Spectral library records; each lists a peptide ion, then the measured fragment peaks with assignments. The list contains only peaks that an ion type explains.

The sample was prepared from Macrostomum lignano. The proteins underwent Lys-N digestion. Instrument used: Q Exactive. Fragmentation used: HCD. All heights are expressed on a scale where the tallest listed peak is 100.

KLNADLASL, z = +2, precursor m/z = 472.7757
131.0818 4 internal-AS-CO
132.1022 100 y1
141.0660 3 internal-AS-H2O
159.0768 10 internal-AS
186.0876 13 internal-NA
201.1239 21 y2-H2O
214.1917 4 a2
219.1344 94 y2
224.1758 3 b2-H2O
228.1346 4 internal-LN
229.1187 9 internal-DL
242.1865 3 b2
272.1611 13 y3-H2O
299.1715 3 internal-LNA
300.1558 6 internal-ADL
301.1147 12 internal-NAD
338.2197 2 b3-H2O
339.2029 4 b3-NH3
356.2291 4 b3
410.2395 3 b4-NH3
414.1991 17 internal-LNAD
427.2668 11 b4
463.7697 3 prec-H2O++
524.2834 9 b5-H2O
525.2648 5 b5-NH3
542.2943 34 b5
627.3835 9 a6
637.3698 3 b6-H2O
638.3531 5 b6-NH3
655.3789 33 b6
698.4213 9 a7
708.4056 4 b7-H2O
709.3906 4 b7-NH3
726.4160 23 b7
785.4525 2 a8
795.4362 6 b8-H2O
813.4481 7 b8
Assignment confidence: 0.99

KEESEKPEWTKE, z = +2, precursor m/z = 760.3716
101.1080 17 a1
102.0556 11 imm. E
148.0608 7 y1
159.0919 14 imm. W
227.1030 21 internal-PE
230.1504 55 a2
240.1346 70 b2-H2O
241.1187 14 b2-NH3
258.1451 27 b2
259.1295 15 y2-NH3
276.1559 100 y2
369.1772 17 b3-H2O
377.2037 41 y3
387.1876 22 b3
413.1826 21 internal-PEW
416.2306 8 internal-WTK
456.2079 8 b4-H2O
474.2209 10 b4
514.2318 18 internal-PEWT
563.2839 23 y4
585.2517 9 b5-H2O
603.2633 32 b5
613.7877 8 b10-H2O++
622.7942 14 b10++
631.8009 9 y10++
642.3279 28 internal-PEWTK
677.8353 13 b11-H2O++
678.3335 13 b11-NH3++
686.8419 59 b11++
696.3190 15 y11++
731.3585 59 b6
751.3640 30 prec-H2O++
751.8594 39 prec-NH3++
771.3655 8 y6-H2O
789.3804 69 y6
917.4755 20 y7
957.4531 19 b8
1115.5398 17 y9-H2O
1133.5503 26 y9
1143.5326 30 b9
1226.5746 13 b10-H2O
1244.5836 48 b10
1262.5924 33 y10
1391.6338 23 y11
Assignment confidence: 0.99

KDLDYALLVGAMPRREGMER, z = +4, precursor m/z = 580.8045
101.1080 14 a1
136.0759 77 imm. Y
175.1193 93 y1
201.1238 85 internal-DL-CO
207.1134 13 internal-YA-CO
226.1190 31 b2-H2O
227.1030 33 b2-NH3
229.1186 42 internal-DL
235.1078 18 internal-YA
244.1294 27 b2
251.1028 27 internal-DY-CO
279.0980 22 internal-DY
344.1455 42 internal-DLD
348.1927 12 internal-YAL
350.1349 33 internal-DYA
357.2139 15 b3
463.2192 20 internal-LDYA
463.5685 26 y12+++
472.2410 16 b4
492.2242 15 y4
501.2630 31 y13+++
538.9584 30 y14+++
562.6373 28 y15+++
576.3036 11 prec-H2O++++
576.5480 34 prec-NH3++++
576.7981 36 prec-NH3++++ 13C
616.8007 24 y10++
616.9916 64 y16+++
635.3032 12 b5
636.3091 17 y11-H2O++
636.8022 56 y11-NH3++
645.3147 100 y11++
655.3320 44 y17+++
686.3369 56 y12-NH3++
693.0288 49 y18+++
694.8491 91 y12++
706.3411 30 b6
731.3712 84 y19+++
742.3868 12 y13-H2O++
742.8789 39 y13-NH3++
751.3909 69 y13++
799.4222 25 y14-NH3++
807.9333 51 y14++
819.4256 30 b7
834.9420 18 y15-NH3++
843.4516 40 y15++
916.4708 14 y16-NH3++
924.9836 21 y16++
973.9859 12 y17-NH3++
982.4968 23 y17++
Assignment confidence: 0.99

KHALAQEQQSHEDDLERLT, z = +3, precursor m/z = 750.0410
101.0716 13 imm. Q
101.1080 6 a1
102.0557 8 y1-H2O
110.0719 100 imm. H
157.1339 6 internal-AL-CO
181.1087 10 internal-HA-CO
185.1289 8 internal-AL
200.1035 7 internal-AQ
209.1039 34 internal-HA
249.1355 8 b2-NH3
258.1087 6 internal-QE
266.1618 19 b2
319.1883 7 b3-H2O
322.1882 7 internal-HAL
337.1988 8 b3
389.2510 9 y3
564.2709 10 y9++
631.3788 15 y5
707.3397 41 y18+++
744.0358 11 prec-H2O+++
746.4056 11 y6
855.8881 6 y14-NH3++
861.4341 12 y7
864.3923 6 y14++
899.9155 15 y15++
956.4587 17 y16++
983.4658 6 y17-NH3++
990.4760 16 y8
991.9769 27 y17++
1060.5011 5 y18++
1127.5342 10 y9
1214.5673 12 y10
Assignment confidence: 0.99